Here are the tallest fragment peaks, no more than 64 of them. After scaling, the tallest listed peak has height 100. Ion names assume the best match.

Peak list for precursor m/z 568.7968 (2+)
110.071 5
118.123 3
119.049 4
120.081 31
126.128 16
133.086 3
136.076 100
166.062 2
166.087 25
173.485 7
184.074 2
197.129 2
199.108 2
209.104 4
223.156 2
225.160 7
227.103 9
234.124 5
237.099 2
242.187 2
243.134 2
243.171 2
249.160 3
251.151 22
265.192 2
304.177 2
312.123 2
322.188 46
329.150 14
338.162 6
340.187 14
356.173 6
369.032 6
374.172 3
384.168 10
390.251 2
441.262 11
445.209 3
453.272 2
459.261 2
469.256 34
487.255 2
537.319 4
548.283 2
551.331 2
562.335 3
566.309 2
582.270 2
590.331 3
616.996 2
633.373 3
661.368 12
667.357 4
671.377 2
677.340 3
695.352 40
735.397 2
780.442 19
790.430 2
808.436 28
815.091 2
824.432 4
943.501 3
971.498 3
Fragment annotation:
* 166.09 = y1 +F
* 329.15 = y2 +Y
* 251.15 = b2 +LH
* 322.19 = b3 +A
* 469.26 = b4 +F
* 566.31 = b5 +P
* 695.35 = b6 +E
* 808.44 = b7 +L
* 971.50 = b8 +Y
* 304.18 = b3-18
* 677.34 = b6-18
* 790.43 = b7-18
* 223.16 = a2
* 441.26 = a4
* 667.36 = a6
* 780.44 = a7
* 943.50 = a8
* 199.11 = internal PE-28
* 209.10 = internal HA
* 227.10 = internal PE
* 243.13 = internal EL
* 340.19 = internal PEL
* 356.17 = internal HAF
* 374.17 = internal FPE
* 445.21 = internal AFPE
* 487.26 = internal FPEL
* 110.07 = Imm-H
* 120.08 = Imm-F
* 136.08 = Imm-Y
Potential peptides:
1. LHAFPELYF 99%
Calculated monoisotopic mass: 1135.5702 Da | Intensity explained: 77% | Cleavages seen: 7 of 8 | Protein: Translocating chain-associated membrane protein 1 (TRAM1, Q15629) | Position in protein: 177-185 | Observed mass: 1135.579 Da

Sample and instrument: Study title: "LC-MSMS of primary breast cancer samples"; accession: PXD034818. Taxon: Homo sapiens. Sample conditions: material: primary breast tumour tissue; clinical group: breast cancer; treatment: none (no chemotherapy before resection); extract: MHC class I-associated peptides. Enzyme: none (no digestion step). Spectrometer: Orbitrap Fusion.